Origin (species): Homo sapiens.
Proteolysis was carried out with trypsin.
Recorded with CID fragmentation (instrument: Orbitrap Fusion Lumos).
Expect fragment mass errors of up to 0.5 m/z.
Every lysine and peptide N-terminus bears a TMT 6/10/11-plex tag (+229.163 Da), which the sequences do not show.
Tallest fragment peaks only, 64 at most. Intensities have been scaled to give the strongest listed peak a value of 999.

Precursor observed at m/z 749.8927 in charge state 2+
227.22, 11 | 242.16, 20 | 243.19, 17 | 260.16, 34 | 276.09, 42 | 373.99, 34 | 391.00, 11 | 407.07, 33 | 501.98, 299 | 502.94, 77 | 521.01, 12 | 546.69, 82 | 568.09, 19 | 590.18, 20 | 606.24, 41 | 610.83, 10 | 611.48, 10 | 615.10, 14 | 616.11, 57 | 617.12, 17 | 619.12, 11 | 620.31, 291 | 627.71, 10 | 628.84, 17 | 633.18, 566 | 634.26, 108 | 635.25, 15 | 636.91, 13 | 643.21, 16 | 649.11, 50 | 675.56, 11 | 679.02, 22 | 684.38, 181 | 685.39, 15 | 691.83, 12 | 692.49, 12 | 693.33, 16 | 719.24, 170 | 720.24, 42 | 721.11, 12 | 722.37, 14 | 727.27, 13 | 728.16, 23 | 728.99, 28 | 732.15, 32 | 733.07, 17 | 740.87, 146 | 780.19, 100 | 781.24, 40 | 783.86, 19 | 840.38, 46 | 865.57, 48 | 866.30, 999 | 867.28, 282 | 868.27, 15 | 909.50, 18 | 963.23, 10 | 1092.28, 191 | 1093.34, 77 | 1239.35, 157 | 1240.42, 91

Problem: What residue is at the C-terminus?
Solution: It is leucine or isoleucine (L/I).

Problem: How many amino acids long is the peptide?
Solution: 10 amino acid residues.

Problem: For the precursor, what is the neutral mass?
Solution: The expression (m/z − 1.00728) × 2 evaluates to 1497.771 Da.

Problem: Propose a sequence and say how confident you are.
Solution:
* VNFEFPEFQL: near certain, 99%

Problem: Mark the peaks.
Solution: 260.16 is y2 | 407.07 is y3 | 633.18 is y5 | 780.19 is y6 | 719.24 is b4 | 866.30 is b5 | 1092.28 is b7 | 1239.35 is b8 | 616.11 is y5-NH3 | 740.87 is prec-H2O(2+) | 617.12 is y5-NH3+i | 634.26 is y5+i | 720.24 is b4+i | 781.24 is y6+i | 867.28 is b5+i | 1093.34 is b7+i | 1240.42 is b8+i

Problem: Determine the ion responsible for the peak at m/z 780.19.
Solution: m/z 780.19 is assigned as y6, that is, the last 6 residues (FPEFQL), charge 1+.

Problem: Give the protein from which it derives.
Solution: Small ribosomal subunit protein eS7 (RPS7, P62081), residues 185 to 194.